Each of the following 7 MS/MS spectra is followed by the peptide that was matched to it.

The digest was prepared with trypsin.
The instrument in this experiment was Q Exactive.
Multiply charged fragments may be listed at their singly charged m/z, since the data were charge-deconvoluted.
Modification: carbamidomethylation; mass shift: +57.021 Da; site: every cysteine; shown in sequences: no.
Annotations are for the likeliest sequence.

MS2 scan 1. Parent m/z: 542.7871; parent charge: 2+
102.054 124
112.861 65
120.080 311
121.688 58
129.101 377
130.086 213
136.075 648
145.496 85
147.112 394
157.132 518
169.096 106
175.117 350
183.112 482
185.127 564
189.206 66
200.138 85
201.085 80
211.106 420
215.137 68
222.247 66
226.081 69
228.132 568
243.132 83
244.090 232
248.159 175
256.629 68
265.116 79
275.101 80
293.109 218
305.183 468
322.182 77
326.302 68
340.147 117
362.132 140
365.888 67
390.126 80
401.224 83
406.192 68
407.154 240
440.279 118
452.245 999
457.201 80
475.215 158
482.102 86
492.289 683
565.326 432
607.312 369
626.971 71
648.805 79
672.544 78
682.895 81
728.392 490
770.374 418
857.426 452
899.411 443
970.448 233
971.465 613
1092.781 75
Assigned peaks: 147.112 y1 | 305.183 y3 | 452.245 y4 | 565.326 y5 | 728.392 y6 | 857.426 y7 | 971.465 y8 | 228.132 b2 | 129.101 y1-H2O | 130.086 y1-NH3 | 211.106 b2-NH3 | 340.147 b3-NH3 | 200.138 a2 | 226.081 internal-NE-H2O | 244.090 internal-NE | 265.116 internal-EY-CO | 275.101 internal-EY-H2O | 293.109 internal-EY | 406.192 internal-EYI | 407.154 internal-NEY | 102.054 immonium E | 120.080 immonium F | 136.075 immonium Y
Proposed sequence: LNEYIFSAK
Match probability: 0.99
Error: -0.4 ppm
Share of listed intensity explained: 55%
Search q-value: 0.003

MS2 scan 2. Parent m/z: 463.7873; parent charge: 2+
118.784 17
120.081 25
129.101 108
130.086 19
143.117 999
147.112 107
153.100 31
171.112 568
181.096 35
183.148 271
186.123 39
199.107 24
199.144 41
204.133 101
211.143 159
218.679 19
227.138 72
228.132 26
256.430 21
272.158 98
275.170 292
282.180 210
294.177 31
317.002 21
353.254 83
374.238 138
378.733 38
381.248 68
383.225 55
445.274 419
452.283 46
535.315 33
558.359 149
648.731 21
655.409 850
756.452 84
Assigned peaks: 147.112 y1 | 204.133 y2 | 275.170 y3 | 374.238 y4 | 445.274 y5 | 558.359 y6 | 655.409 y7 | 756.452 y8 | 378.733 y8^2+ | 171.112 b2 | 272.158 b3 | 129.101 y1-H2O | 130.086 y1-NH3 | 186.123 y2-H2O | 153.100 b2-H2O | 535.315 b6-H2O | 143.117 a2 | 181.096 internal-TP-H2O | 183.148 internal-PI-CO | 199.107 internal-TP | 211.143 internal-PI | 228.132 internal-VAG | 282.180 internal-PIA | 381.248 internal-PIAV | 383.225 internal-TPIA | 452.283 internal-PIAVA
Proposed sequence: GITPIAVAGK
Match probability: 0.99
Error: +0.4 ppm
Share of listed intensity explained: 93%
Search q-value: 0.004

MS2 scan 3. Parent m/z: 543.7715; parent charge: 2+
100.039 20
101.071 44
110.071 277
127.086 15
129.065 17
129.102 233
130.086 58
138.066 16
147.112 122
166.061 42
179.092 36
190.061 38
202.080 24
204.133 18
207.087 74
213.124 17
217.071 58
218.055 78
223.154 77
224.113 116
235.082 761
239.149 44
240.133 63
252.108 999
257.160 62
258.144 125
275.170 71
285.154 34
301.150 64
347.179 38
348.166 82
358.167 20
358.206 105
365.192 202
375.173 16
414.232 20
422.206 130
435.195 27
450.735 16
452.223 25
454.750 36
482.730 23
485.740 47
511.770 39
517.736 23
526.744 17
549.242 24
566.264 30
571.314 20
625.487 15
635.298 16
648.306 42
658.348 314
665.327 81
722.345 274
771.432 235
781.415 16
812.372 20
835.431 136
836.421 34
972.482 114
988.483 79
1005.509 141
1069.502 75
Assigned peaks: 147.112 y1 | 275.170 y2 | 422.206 y3 | 722.345 y6 | 835.431 y7 | 972.482 y8 | 252.108 b2 | 365.192 b3 | 452.223 b4 | 566.264 b5 | 665.327 b6 | 812.372 b7 | 129.102 y1-H2O | 130.086 y1-NH3 | 257.160 y2-H2O | 258.144 y2-NH3 | 358.206 y3-CH4SO | 571.314 y5-CH4SO | 658.348 y6-CH4SO | 771.432 y7-CH4SO | 235.082 b2-NH3 | 347.179 b3-H2O | 348.166 b3-NH3 | 435.195 b4-NH3 | 549.242 b5-NH3 | 648.306 b6-NH3 | 224.113 a2 | 511.770 prec-CH4SO^2+ | 202.080 internal-SN | 301.150 internal-SNV | 414.232 internal-ISNV | 101.071 immonium Q | 110.071 immonium H
Proposed sequence: NHISNVM(+15.99)QK
Match probability: 0.99
Error: -0.3 ppm
Share of listed intensity explained: 80%
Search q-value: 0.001

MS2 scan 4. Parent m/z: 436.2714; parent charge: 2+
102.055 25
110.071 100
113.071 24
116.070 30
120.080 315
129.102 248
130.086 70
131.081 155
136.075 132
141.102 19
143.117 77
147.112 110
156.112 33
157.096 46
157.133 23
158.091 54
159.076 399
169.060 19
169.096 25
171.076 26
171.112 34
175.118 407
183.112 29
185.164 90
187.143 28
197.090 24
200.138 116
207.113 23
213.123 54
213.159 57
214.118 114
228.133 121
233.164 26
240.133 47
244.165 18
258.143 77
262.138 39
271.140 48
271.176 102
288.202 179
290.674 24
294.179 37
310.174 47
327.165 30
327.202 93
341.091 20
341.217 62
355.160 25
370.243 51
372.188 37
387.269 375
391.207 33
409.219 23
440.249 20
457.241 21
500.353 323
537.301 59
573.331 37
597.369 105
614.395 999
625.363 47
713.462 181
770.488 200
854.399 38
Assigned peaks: 175.118 y1 | 288.202 y2 | 387.269 y3 | 500.353 y4 | 614.395 y5 | 713.462 y6 | 770.488 y7 | 159.076 b2 | 258.143 b3 | 372.188 b4 | 158.091 y1-NH3 | 271.176 y2-NH3 | 370.243 y3-NH3 | 597.369 y5-NH3 | 240.133 b3-H2O | 355.160 b4-NH3 | 131.081 a2 | 129.102 internal-GV-CO | 157.096 internal-GV | 185.164 internal-IV-CO | 200.138 internal-NI-CO | 213.159 internal-IV | 214.118 internal-VN | 228.133 internal-NI | 271.140 internal-GVN | 327.202 internal-VNI
Proposed sequence: TGVNIVLR
Match probability: 0.99
Error: -0.5 ppm
Share of listed intensity explained: 72%
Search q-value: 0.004

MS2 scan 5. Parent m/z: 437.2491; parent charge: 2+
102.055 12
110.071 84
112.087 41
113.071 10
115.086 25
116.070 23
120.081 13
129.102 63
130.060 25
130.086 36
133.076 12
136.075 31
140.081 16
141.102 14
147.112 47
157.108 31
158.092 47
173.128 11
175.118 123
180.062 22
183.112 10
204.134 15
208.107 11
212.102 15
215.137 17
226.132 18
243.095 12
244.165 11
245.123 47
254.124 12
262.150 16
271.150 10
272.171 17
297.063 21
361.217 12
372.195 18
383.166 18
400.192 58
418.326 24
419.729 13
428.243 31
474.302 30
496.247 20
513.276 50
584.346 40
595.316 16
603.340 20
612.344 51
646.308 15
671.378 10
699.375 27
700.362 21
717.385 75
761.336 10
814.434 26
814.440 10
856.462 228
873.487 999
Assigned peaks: 175.118 y1 | 262.150 y2 | 361.217 y3 | 474.302 y4 | 603.340 y5 | 717.385 y6 | 271.150 b2 | 400.192 b3 | 513.276 b4 | 612.344 b5 | 699.375 b6 | 157.108 y1-H2O | 158.092 y1-NH3 | 245.123 y2-NH3 | 700.362 y6-NH3 | 254.124 b2-NH3 | 383.166 b3-NH3 | 496.247 b4-NH3 | 595.316 b5-NH3 | 372.195 a3 | 584.346 a5 | 671.378 a6 | 428.243 prec-H2O^2+ | 873.487 prec | 102.055 immonium E | 112.087 immonium R-NH3
Proposed sequence: RNELVSR
Match probability: 0.99
Error: +1.0 ppm
Share of listed intensity explained: 67%
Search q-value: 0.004

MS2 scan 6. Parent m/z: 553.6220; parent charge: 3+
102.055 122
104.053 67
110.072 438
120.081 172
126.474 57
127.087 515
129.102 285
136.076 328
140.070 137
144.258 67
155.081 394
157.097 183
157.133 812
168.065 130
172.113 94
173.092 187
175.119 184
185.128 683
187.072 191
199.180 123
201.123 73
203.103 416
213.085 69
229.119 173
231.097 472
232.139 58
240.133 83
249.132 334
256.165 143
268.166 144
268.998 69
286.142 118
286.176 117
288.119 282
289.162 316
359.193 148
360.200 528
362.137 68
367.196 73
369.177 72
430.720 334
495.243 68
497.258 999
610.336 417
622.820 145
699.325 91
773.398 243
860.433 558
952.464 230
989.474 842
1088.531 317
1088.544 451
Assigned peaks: 175.119 y1 | 232.139 y2 | 289.162 y3 | 360.200 y4 | 497.258 y5 | 249.132 y5^2+ | 610.336 y6 | 773.398 y7 | 860.433 y8 | 430.720 y8^2+ | 989.474 y9 | 495.243 y9^2+ | 1088.544 y10 | 622.820 y12^2+ | 185.128 b2 | 286.176 b3 | 268.166 b3-H2O | 157.133 a2 | 129.102 internal-GV-CO | 155.081 internal-AT-H2O | 157.097 internal-GV | 173.092 internal-AT | 187.072 internal-EG | 201.123 internal-VE-CO | 203.103 internal-TE-CO | 213.085 internal-TE-H2O | 229.119 internal-VE | 231.097 internal-TE | 256.165 internal-GVV | 286.142 internal-EGV | 288.119 internal-TEG | 102.055 immonium E | 110.072 immonium H | 136.076 immonium Y
Proposed sequence: IATEGVVESYIHAGGR
Match probability: 0.99
Error: +1.1 ppm
Share of listed intensity explained: 82%
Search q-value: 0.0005

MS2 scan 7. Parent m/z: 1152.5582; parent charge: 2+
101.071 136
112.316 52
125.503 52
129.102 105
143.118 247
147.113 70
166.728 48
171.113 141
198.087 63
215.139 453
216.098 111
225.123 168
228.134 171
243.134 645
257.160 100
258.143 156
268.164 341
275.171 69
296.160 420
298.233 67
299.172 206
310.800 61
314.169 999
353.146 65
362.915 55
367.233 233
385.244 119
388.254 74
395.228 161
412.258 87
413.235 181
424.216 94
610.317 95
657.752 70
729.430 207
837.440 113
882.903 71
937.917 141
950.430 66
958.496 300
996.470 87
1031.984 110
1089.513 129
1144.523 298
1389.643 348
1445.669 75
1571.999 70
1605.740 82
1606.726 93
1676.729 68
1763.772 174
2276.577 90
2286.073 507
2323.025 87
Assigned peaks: 147.113 y1 | 275.171 y2 | 388.254 y3 | 729.430 y6 | 958.496 y8 | 1605.740 y14 | 243.134 b2 | 314.169 b3 | 413.235 b4 | 129.102 y1-H2O | 257.160 y2-H2O | 258.143 y2-NH3 | 937.917 y17-NH3^2+ | 225.123 b2-H2O | 296.160 b3-H2O | 395.228 b4-H2O | 610.317 b6-H2O | 950.430 b18-NH3^2+ | 215.139 a2 | 385.244 a4 | 143.118 internal-AV-CO | 171.113 internal-AV | 198.087 internal-QS-H2O | 216.098 internal-QS | 228.134 internal-VQ | 299.172 internal-AVQ | 101.071 immonium Q
Proposed sequence: ELAVQSATDTNTDNDRANLQK
Match probability: 0.90
Error: +1.3 ppm
Share of listed intensity explained: 62%
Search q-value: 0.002